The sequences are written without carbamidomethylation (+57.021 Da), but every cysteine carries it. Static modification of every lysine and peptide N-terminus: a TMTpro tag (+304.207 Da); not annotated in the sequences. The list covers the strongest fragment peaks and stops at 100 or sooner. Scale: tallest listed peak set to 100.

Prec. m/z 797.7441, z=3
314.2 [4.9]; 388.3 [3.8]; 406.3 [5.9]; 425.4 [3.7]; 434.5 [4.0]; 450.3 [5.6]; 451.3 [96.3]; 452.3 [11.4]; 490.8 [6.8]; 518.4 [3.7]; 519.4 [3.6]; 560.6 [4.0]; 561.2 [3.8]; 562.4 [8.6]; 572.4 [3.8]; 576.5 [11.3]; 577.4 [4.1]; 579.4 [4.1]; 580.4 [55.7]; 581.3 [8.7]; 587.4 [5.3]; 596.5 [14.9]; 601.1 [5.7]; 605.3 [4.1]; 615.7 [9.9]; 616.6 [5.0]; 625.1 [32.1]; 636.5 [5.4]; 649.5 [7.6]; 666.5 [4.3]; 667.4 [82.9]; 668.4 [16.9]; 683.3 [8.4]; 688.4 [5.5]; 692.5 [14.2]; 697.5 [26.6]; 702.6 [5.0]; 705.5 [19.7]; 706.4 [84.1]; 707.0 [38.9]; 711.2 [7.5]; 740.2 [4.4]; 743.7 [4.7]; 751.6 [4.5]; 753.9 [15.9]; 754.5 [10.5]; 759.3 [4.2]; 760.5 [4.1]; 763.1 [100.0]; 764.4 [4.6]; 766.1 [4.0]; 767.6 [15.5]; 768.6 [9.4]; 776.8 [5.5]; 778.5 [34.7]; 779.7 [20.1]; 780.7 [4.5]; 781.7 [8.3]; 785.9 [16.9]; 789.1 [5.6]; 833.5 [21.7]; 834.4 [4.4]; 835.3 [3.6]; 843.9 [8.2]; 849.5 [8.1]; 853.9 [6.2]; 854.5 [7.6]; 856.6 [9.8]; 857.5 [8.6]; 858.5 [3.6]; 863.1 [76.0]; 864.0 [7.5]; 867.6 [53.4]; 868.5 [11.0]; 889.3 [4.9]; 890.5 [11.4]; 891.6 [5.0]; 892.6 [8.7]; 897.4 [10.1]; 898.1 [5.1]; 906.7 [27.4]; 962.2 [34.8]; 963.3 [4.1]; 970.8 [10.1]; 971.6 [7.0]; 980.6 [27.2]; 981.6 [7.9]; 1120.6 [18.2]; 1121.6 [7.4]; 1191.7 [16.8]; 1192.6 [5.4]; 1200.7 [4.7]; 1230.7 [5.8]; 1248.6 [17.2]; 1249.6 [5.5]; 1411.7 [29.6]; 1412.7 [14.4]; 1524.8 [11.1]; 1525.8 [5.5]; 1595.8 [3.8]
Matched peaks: y1 +K at 451.3, y2 +E at 580.4, y3 +S at 667.4, y5 +AE at 867.6, y6 +L at 980.6, y6^2 at 490.8, y7^2 +Y at 572.4, y8 +G at 1200.7, y8^2 at 601.1, y9^2 +A at 636.5, y11^2 +N[+0.9840]D at 751.6, y13^2 +QG at 843.9, b1 +T at 406.3, b3 +GL at 576.5, b4 +E at 705.5, b5 +Q at 833.5, b6 +G at 890.5, b8 +N[+0.9840]D at 1120.6, b9 +A at 1191.7, b9^2 at 596.5, b10 +G at 1248.6, b10^2 at 625.1, b11 +Y at 1411.7, b11^2 at 706.4, b12 +L at 1524.8, b12^2 at 763.1, b13 +A at 1595.8, b14^2 +E at 863.1, b15^2 +S at 906.7, b16^2 +E at 970.8, y2-18 at 562.4, y3-18 at 649.5, y4-18 at 778.5, y5-18 at 849.5, b9-18^2 at 587.4, b10-18 at 1230.7, b11-18^2 at 697.5, b12-18^2 at 753.9, b15-18^2 at 897.4, b16-18^2 at 962.2, y1 13C at 452.3, b3 13C at 577.4, y2 13C at 581.3, y3 13C at 668.4, y4-18 13C at 779.7, b5 13C at 834.4, y5 13C at 868.5, b6 13C at 891.6, y6 13C at 981.6, b8 13C at 1121.6, b9 13C at 1192.6, b10 13C at 1249.6, b11 13C at 1412.7, b12 13C at 1525.8
Best match: TGLEQGN[+0.9840]DAGYLAESEK
Assignment confidence: 90%
Mods: deamidation on N7
Monoisotopic mass: 2390.2098 Da
Error: +0.3 ppm
Source protein: Trifunctional enzyme subunit alpha, mitochondrial (Hadha, Q64428)
Location: 310-326
Organism: Rattus norvegicus

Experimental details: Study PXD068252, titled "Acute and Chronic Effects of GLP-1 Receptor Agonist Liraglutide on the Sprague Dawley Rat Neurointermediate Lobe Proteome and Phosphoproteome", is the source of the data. The sample derives from Rattus norvegicus. Study of how the GLP-1 receptor agonist liraglutide changes the proteome and phosphoproteome of the rat neurointermediate lobe of the pituitary. Male and female rats received liraglutide or saline vehicle, either once (4 h) or daily for 14 days. Samples were TMT-labelled, pooled and fractionated. Recorded for this sample: material: neurointermediate lobe of pituitary; strain: Sprague Dawley; fraction: 10. Enzyme used for proteolysis: trypsin. Instrument: Orbitrap Fusion Lumos, CID. The fragment scans are low resolution (about ±0.5 m/z).